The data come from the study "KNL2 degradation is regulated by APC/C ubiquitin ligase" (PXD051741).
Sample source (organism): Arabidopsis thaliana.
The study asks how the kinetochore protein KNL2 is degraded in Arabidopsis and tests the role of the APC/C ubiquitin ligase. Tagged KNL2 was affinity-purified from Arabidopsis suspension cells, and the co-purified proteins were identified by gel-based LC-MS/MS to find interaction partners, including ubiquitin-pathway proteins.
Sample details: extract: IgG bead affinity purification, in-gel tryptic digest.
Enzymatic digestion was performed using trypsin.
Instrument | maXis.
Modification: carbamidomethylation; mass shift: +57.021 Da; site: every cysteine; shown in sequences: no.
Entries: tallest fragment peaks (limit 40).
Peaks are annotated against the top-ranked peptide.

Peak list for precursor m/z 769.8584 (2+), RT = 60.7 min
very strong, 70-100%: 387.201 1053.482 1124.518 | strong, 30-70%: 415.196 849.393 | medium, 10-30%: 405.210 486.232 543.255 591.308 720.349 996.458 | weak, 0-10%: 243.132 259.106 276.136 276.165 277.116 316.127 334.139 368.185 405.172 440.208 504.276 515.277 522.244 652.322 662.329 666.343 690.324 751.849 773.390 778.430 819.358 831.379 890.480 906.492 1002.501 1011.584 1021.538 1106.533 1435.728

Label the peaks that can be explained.
* 276.165 = y2 +TR
* 405.210 = y3 +E
* 504.276 = y4 +V
* 591.308 = y5 +S
* 720.349 = y6 +E
* 849.393 = y7 +E
* 996.458 = y8 +F
* 1053.482 = y9 +G
* 1124.518 = y10 +A
* 259.106 = b2 +(pyro)-QF
* 316.127 = b3 +G
* 415.196 = b4 +V
* 486.232 = b5 +A
* 543.255 = b6 +G
* 690.324 = b7 +F
* 819.358 = b8 +E
* 387.201 = y3-H2O
* 831.379 = y7-H2O
* 662.329 = a7
* 277.116 = internal-FE
* 334.139 = internal-GFE
* 405.172 = internal-AGFE

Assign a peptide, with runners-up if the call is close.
{"(pyro)-QFGVAGFEESVETR": "99%"}

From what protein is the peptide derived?
Kinetochore-associated protein KNL-2 homolog (KNL2, F4KCE9), residues 37 to 50 (other genes whose proteins hold it: 4).

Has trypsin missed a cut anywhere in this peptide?
None.

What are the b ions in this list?
b2, b3, b4, b5, b6, b7 and b8.